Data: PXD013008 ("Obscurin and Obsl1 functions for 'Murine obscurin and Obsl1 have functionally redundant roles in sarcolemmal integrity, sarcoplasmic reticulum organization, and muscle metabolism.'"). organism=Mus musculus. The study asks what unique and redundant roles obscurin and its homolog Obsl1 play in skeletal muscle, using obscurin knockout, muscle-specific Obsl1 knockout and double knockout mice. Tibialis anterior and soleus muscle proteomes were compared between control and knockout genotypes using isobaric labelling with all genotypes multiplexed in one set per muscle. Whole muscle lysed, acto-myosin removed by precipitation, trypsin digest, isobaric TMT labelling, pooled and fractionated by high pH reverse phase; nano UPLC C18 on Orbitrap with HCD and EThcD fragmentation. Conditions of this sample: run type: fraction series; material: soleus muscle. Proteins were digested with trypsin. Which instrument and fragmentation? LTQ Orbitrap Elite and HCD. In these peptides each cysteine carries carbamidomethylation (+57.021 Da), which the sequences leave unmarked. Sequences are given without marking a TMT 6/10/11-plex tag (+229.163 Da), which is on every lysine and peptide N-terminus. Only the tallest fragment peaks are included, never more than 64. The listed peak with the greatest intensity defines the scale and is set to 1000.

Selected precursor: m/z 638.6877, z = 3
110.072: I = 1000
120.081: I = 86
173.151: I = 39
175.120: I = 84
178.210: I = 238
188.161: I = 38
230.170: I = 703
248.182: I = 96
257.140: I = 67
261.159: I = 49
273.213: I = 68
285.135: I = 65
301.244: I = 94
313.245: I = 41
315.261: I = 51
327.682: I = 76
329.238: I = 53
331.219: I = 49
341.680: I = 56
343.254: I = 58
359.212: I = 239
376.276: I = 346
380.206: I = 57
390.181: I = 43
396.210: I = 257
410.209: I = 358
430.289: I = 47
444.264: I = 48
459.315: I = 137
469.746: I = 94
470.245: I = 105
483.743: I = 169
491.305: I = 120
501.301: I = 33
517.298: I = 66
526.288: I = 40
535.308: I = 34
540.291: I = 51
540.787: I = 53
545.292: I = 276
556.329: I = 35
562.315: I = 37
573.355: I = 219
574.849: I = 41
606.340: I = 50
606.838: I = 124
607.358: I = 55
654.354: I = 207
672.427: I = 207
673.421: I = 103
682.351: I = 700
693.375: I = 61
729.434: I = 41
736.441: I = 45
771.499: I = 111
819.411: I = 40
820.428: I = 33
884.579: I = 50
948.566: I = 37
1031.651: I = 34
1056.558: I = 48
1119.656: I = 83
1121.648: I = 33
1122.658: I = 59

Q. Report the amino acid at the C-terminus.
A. Lysine, K.

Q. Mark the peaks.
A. 110.07 = imm H, 120.08 = imm F, 230.17 = whole tag, 257.14 = internal-HF-CO, 261.16 = internal-FL, 285.14 = internal-HF, 331.22 = a1, 341.68 = b3++, 359.21 = b1, 376.28 = y1, 410.21 = b4++, 459.32 = y2-CH4SO, 483.74 = b5++, 517.30 = a2, 545.29 = b2, 573.36 = y3-CH4SO, 654.35 = a3, 672.43 = y4-CH4SO, 682.35 = b3, 819.41 = b4, 884.58 = y6-CH4SO, 1031.65 = y7-CH4SO

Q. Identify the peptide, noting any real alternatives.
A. EWHHFLVVNM(ox)K (confidence 99%)